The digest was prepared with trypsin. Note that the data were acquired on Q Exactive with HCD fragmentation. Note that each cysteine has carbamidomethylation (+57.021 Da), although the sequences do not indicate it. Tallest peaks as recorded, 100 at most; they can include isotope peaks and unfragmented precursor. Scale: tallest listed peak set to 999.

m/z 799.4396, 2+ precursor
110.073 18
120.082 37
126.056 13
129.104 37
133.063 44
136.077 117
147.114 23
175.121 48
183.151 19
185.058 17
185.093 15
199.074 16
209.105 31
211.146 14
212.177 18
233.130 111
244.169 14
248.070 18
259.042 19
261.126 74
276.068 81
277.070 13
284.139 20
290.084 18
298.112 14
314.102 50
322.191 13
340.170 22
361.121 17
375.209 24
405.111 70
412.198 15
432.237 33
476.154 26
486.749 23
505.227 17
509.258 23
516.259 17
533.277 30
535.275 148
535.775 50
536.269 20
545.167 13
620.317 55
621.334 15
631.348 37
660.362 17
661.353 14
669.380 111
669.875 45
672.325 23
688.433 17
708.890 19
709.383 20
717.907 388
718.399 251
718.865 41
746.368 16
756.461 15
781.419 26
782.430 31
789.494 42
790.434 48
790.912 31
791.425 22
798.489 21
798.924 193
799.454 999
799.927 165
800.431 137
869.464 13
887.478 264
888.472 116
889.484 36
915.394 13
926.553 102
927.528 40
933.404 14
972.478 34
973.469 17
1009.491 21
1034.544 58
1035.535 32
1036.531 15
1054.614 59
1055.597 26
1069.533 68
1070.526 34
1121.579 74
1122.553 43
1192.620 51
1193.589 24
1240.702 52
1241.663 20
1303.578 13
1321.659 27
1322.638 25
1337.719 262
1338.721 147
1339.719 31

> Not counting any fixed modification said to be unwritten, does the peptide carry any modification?
No modifications to list.

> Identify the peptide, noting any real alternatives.
- YPPWQHTTLSVLR: 99%

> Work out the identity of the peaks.
ion	m/z
imm(H)	110.07
imm(Y)	136.08
y_1	175.12
a_2	233.13
b_2	261.13
b_3-18	340.17
internal-PPWQ	509.26
y_11-18^2	660.36
y_11^2	669.38
b_5	672.33
y_6	688.43
y_12-18^2	708.89
y_12-17^2	709.38
y_12^2	717.91
y_7	789.49
precursor-18^2	790.43
precursor-17^2	790.91
y_8	926.55
y_9	1054.61
b_10-18	1193.59
y_10	1240.70

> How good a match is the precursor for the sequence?
+14.6 ppm, based on a calculated m/z of 799.4279.